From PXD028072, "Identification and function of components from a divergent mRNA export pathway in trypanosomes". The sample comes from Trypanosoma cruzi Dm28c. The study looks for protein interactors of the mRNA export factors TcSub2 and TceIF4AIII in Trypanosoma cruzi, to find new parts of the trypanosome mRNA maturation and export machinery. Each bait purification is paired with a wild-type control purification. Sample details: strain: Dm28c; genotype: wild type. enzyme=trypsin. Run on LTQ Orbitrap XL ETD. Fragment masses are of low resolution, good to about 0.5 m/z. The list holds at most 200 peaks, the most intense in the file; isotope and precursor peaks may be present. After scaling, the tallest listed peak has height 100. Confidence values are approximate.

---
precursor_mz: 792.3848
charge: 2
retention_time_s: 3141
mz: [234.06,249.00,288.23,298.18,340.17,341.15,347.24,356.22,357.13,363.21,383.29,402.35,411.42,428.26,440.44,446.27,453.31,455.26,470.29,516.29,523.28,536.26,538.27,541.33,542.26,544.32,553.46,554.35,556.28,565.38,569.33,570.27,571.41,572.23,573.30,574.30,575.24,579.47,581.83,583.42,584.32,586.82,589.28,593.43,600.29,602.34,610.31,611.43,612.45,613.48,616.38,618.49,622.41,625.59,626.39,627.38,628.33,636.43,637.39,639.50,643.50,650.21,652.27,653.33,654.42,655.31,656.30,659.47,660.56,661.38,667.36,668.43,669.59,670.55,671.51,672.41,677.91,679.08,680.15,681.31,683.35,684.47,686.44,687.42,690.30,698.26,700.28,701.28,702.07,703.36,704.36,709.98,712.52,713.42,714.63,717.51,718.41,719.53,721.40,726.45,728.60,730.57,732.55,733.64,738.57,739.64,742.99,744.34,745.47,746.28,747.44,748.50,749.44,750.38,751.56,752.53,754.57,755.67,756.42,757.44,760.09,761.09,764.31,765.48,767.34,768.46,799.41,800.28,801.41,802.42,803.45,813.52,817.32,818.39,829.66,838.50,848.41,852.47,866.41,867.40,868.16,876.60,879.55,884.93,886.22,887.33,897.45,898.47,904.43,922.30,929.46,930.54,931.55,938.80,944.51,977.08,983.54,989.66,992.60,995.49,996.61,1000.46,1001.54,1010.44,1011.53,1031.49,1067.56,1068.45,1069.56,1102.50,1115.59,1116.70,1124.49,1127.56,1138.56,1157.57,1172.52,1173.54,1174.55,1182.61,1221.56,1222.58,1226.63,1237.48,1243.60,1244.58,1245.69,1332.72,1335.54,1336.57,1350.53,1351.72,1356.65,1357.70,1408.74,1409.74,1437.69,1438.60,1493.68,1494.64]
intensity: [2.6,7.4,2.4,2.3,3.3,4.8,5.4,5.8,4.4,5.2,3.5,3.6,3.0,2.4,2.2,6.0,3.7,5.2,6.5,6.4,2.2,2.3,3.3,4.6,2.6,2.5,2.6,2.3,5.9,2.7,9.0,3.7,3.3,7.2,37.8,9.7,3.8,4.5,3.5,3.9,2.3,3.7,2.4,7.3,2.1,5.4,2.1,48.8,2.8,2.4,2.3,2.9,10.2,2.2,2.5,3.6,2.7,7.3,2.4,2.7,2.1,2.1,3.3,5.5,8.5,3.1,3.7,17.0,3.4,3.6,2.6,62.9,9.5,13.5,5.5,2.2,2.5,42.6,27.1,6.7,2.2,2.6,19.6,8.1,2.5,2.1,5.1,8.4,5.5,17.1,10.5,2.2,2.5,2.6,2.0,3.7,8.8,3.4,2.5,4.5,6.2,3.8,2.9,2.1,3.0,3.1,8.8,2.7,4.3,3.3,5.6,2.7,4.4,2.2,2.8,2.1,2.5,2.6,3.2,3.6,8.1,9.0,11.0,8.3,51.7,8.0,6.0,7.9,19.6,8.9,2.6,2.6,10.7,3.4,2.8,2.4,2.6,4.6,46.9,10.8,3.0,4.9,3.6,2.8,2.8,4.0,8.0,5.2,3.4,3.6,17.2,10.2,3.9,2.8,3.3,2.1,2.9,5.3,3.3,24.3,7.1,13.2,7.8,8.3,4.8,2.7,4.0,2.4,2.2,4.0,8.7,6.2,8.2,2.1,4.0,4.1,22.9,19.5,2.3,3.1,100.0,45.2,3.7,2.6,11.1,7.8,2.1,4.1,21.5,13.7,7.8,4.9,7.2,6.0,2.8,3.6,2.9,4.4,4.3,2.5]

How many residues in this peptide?
A total of 14 residues.

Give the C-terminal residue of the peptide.
K, that is, lysine.

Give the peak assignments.
234.06 y2, 249.00 b2, 347.24 y3, 363.21 b3, 428.26 y4-H2O, 446.27 y4, 572.23 b5-NH3, 589.28 b5, 611.43 y11^2, 659.47 y12-H2O^2, 668.43 y12^2, 690.30 a6, 700.28 b6-H2O, 701.28 b6-NH3, 718.41 b6, 719.53 b6+i, 767.34 y7, 768.46 y7+i, 800.28 b7-NH3, 817.32 b7, 818.39 b7+i, 848.41 y8-H2O, 866.41 y8, 867.40 y8+i, 887.33 b8-NH3, 904.43 b8, 995.49 y9, 996.61 y9+i, 1124.49 y10, 1221.56 y11, 1222.58 y11+i, 1237.48 b11, 1335.54 y12, 1336.57 y12+i, 1350.53 b12, 1351.72 b12+i, 1437.69 b13

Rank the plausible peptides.
  TFNPEEVSSM(ox)VLSK, 99%